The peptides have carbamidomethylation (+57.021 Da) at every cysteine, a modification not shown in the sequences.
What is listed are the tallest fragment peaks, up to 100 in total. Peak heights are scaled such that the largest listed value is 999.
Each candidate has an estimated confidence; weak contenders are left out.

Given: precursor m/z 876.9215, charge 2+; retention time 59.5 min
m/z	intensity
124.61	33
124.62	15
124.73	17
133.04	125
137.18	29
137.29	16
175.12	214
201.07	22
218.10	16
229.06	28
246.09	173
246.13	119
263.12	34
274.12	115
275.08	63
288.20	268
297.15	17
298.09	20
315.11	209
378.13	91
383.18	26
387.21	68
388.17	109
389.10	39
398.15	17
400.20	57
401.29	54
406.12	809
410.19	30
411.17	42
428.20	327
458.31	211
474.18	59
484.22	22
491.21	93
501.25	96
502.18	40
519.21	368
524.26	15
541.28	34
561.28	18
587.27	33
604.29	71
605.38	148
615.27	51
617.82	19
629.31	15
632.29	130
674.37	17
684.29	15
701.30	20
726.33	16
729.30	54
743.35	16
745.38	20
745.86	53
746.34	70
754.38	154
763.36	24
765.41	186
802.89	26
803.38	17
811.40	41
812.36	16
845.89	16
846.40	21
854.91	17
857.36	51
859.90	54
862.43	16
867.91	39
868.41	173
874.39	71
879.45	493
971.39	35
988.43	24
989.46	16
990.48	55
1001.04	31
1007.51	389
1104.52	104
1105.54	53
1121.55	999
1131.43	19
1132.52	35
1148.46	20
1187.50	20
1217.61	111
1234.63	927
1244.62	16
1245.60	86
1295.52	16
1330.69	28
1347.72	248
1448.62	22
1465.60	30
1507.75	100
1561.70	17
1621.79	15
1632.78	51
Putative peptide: MNCILNQNCFGIIR
ID confidence: 99%
Precursor mass error: +0.9 ppm | Share of listed intensity explained: 83% | Backbone bonds with an ion: 13 of 13 | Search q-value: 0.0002 | Protein: Pre-mRNA-splicing factor prp12 (prp12, Q9UTT2) | Protein positions: 56-69 | Protein's organism: Schizosaccharomyces pombe | Neutral mass: 1751.828 Da | Residues the ladder does not order: none
Peak identities: 133.04 = imm. C(cam), 175.12 = y1, 218.10 = a2, 229.06 = b2-17, 246.09 = b2, 246.13 = internal CI-28, 274.12 = internal CI, 275.08 = internal NC, 288.20 = y2, 378.13 = a3, 387.21 = internal CIL, 388.17 = internal NCI, 389.10 = b3-17, 401.29 = y3, 406.12 = b3, 458.31 = y4, 491.21 = a4, 501.25 = internal NCIL, 502.18 = b4-17, 519.21 = b4, 561.28 = y9^2, 604.29 = a5, 605.38 = y5, 615.27 = b5-17, 617.82 = y10^2, 632.29 = b5, 674.37 = y11^2, 729.30 = b6-17, 745.86 = y12-17^2, 746.34 = b6, 754.38 = y12^2, 765.41 = y6, 802.89 = y13-17^2, 811.40 = y13^2, 846.40 = a7, 857.36 = b7-17, 862.43 = y7-17, 867.91 = p-18^2, 868.41 = p-17^2, 874.39 = b7, 879.45 = y7, 988.43 = b8, 990.48 = y8-17, 1007.51 = y8, 1104.52 = y9-17, 1121.55 = y9, 1131.43 = b9-17, 1148.46 = b9, 1217.61 = y10-17, 1234.63 = y10, 1295.52 = b10, 1330.69 = y11-17, 1347.72 = y11, 1448.62 = b12-17, 1507.75 = y12, 1561.70 = b13-17, 1621.79 = y13

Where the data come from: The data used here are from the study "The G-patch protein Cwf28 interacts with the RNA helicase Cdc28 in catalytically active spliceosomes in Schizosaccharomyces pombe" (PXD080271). Source species: Schizosaccharomyces pombe. Experimental condition: strain: h- cwf28-TAP::KanMX4; genotype: Cwf28 C-terminally TAP-tagged; material: tandem affinity purification eluate from cells; treatment: bait: Cwf28-TAP; medium: YE + 5S, 32 °C; extract: tandem affinity purification, tryptic digest. Protease used: trypsin. Recorded with HCD fragmentation (instrument: LTQ Orbitrap Elite).